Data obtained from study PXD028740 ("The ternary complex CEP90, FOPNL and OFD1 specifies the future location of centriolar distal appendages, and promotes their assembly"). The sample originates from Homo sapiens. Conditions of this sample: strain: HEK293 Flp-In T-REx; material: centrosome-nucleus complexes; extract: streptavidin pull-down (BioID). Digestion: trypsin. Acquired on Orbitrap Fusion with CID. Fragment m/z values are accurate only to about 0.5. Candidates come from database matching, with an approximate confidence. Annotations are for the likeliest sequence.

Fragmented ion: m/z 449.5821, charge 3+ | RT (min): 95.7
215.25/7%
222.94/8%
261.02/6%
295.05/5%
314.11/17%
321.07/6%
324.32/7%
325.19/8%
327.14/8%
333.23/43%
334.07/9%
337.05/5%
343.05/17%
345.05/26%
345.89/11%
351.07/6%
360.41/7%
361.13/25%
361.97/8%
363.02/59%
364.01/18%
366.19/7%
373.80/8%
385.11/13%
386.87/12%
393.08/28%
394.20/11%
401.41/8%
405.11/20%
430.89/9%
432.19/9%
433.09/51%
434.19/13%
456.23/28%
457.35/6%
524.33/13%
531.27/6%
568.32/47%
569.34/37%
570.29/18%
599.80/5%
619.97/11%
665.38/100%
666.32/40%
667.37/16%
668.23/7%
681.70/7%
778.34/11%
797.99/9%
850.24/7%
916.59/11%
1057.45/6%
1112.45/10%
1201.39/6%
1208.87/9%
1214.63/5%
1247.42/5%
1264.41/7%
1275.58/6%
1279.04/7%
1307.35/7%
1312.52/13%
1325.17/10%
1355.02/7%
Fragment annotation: y3 +TER at 405.11; y4 +Y at 568.32; y5 +P at 665.38; y6 +L at 778.34; y11 at 1275.58; b4 at 385.11; b5 +A at 456.23; b5 isotope at 457.35; y5 isotope at 666.32
Putative peptide: AALEALLPYTER
Probability: 99%
Mods: none | Error: +0.2 ppm | Explained intensity: 28% | Bonds covered: 7 of 11 | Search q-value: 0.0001